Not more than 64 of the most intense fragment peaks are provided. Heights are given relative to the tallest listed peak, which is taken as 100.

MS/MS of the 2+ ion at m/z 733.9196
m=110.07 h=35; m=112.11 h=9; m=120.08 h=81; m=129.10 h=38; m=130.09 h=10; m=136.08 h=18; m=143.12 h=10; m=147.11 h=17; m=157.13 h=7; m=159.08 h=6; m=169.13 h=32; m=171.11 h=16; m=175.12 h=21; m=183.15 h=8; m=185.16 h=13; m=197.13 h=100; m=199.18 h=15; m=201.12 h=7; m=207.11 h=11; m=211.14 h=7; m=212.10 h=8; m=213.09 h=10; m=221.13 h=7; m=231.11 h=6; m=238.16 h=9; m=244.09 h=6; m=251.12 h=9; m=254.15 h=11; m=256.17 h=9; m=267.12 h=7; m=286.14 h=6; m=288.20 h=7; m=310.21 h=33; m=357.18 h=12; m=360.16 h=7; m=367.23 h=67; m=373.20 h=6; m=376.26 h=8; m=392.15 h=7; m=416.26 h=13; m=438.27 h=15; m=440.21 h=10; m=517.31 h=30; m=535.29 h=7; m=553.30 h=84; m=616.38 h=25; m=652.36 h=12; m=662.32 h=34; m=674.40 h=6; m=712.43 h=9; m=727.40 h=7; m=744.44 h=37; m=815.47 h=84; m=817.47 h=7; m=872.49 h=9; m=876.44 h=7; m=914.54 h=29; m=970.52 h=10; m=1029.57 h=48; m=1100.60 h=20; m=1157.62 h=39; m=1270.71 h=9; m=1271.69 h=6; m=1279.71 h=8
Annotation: 197.13 b2, 553.30 b6, 815.47 y8, 367.23 b4, 1029.57 y10, 1157.62 y12, 744.44 y7, 310.21 b3, 169.13 a2, 517.31 y5, 914.54 y9, 616.38 y6, 175.12 y1, 1100.60 y11, 171.11 internal GL, 438.27 b5, 416.26 y4, 652.36 b7, 357.18 internal LGAD, 143.12 internal GL-CO, 1270.71 y13, 112.11 a1, 201.12 internal VT, 727.40 y7-NH3, 535.29 b6-H2O, 288.20 y2, 286.14 internal ADV, 159.08 internal TG, 244.09 internal GAD
Ranked matches:
#1 [Delta:H(2)C(2)]-LGLGADVAQVTGALR, probability 90%
Matched intensity: 63%
Backbone bonds with an ion: 12 of 14
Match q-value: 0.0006
Source protein: Matrix metalloproteinase-9 (MMP9, P14780)
Precursor neutral mass: 1465.825 Da

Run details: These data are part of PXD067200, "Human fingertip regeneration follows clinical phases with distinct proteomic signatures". Source organism: Homo sapiens. Proteins were cut into peptides with trypsin. Instrument = Q Exactive HF.